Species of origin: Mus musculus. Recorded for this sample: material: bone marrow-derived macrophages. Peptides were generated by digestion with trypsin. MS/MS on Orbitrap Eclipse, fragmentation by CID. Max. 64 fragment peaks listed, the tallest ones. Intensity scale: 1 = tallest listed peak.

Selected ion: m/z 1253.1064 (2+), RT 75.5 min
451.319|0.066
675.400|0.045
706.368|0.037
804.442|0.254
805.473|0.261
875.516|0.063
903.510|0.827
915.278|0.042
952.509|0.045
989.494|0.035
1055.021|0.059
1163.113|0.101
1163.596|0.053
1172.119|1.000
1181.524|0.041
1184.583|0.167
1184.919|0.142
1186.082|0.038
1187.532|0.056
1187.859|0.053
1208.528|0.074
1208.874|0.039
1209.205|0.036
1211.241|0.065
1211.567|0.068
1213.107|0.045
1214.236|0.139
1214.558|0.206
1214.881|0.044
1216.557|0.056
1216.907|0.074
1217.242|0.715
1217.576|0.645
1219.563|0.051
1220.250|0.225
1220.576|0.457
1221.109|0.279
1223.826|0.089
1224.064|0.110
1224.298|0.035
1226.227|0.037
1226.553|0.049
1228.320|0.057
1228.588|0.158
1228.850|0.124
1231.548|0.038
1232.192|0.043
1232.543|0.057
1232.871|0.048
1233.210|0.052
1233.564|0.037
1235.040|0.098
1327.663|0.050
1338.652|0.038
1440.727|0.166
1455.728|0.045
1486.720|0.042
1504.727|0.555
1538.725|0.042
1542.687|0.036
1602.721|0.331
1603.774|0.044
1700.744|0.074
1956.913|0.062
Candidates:
1. (tmtpro)-LQEEVPS(ph)EEQM(ox)PQEK(tmtpro) - 99%
Theoretical neutral mass: 2504.2003 Da | Precursor error: -0.8 ppm | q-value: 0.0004 | Protein: Golgi membrane protein 1 (Golm1, Q91XA2) | Protein positions: 207-221 | Taxon: Mus musculus | Measured neutral mass: 2504.198 Da | Order taken from the database: L1-E3, P6-S7, E8-Q10, P12-E14
Ions assigned: b5 at 903.510 | y10-H3PO4 at 1504.727 | precursor-CH4SO^2 at 1221.109 | y4 at 805.473 | b4 at 804.442 | b11 at 1700.744 | y1 at 451.319 | a5 at 875.516 | b14-H3PO4 at 1956.913 | b9-H3PO4 at 1327.663 | b10-H3PO4 at 1455.728 | y5 at 952.509 | b3 at 675.400 | y8 at 1338.652